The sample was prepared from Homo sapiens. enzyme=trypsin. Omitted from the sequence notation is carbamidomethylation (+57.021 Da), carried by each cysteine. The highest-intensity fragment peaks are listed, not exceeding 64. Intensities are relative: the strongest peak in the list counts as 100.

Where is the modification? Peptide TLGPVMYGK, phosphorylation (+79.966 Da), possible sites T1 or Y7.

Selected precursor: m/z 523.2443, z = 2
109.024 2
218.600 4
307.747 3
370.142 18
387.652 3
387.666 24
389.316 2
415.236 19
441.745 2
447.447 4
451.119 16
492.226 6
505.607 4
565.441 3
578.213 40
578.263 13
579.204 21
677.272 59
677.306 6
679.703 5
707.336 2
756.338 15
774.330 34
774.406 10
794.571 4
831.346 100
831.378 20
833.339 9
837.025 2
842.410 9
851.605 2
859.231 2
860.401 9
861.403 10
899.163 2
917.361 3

The modified residue is Y7: TLGPVMY[+79.9663]GK. Y7 accounts for y5 at 677.272, y6 at 774.330 and y7 at 831.346, which T1 cannot do.

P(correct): 99%
Fragment ions: y5 = 677.272; y6 = 774.330; y6^2+ = 387.666; y7 = 831.346